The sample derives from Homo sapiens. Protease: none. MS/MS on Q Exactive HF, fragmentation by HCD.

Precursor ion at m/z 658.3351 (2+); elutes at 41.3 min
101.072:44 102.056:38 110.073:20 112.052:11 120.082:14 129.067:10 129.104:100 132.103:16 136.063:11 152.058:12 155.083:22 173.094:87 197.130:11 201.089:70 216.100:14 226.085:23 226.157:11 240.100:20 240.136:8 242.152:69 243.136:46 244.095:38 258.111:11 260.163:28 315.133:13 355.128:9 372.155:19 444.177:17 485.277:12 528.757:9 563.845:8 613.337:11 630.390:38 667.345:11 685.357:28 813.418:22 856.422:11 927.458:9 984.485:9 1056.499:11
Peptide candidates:
1. AENEKIQNEQL [secure, 99%]
Chemical formula: C54H90N16O22
Calculated monoisotopic mass: 1314.6416 Da
Error: +10.7 ppm
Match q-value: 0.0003
From protein: Nucleoprotein TPR (TPR, P12270)
Taxon: Homo sapiens
Precursor neutral mass: 1314.656 Da
Stretches of unproven order: A1-E2, K5-I6
Ion assignments:
ion	m/z
y1	132.103
y2	260.163
b2	201.089
b3	315.133
b4	444.177
b6	685.357
b7	813.418
b8	927.458
b9	1056.499
b9 2+	528.757
y2-H2O	242.152
y2-NH3	243.136
b6-H2O	667.345
a2	173.094
internal QNE	372.155
internal NEKI	485.277
imm. Q	101.072
imm. E	102.056